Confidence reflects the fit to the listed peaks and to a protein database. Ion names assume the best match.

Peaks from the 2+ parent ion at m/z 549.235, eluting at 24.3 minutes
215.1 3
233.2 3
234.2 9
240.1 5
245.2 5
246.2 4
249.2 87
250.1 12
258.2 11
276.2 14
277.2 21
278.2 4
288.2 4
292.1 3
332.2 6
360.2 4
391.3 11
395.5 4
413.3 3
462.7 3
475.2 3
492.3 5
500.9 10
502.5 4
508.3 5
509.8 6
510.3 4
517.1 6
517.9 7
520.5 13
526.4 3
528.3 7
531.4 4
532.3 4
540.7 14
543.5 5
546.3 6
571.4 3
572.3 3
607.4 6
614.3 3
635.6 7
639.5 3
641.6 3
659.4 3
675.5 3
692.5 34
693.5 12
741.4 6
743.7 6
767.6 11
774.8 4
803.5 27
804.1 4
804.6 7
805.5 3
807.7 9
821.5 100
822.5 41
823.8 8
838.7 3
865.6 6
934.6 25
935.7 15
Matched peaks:
* 821.5 = y7
* 249.2 = a2
* 692.5 = y6
* 803.5 = y7-18
* 934.6 = y8
* 277.2 = b2
* 935.7 = y8 iso1
* 540.7 = precursor-18(2+)
* 276.2 = y2
* 520.5 = y4
* 693.5 = y6 iso1
* 391.3 = y3
* 502.5 = y4-18
* 675.5 = y6-17
Proposed peptide: YLEGDEDEK (high, 99%)
Mods: none
Intensity explained: 56%
Backbone bonds with an ion: 6 of 8
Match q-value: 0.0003
Order taken from the database: G4-D5, E8-K9

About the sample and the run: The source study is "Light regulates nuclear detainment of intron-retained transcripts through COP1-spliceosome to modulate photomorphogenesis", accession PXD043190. The sample derives from Arabidopsis thaliana. Conditions of this sample: genotype: DCS4 overexpression (Flag tag); treatment: immunoprecipitation bait DCS4 (Flag tag). Enzyme used for proteolysis: trypsin. Which instrument and fragmentation? Orbitrap Fusion and HCD. Fragment masses are of low resolution, good to about 0.5 m/z.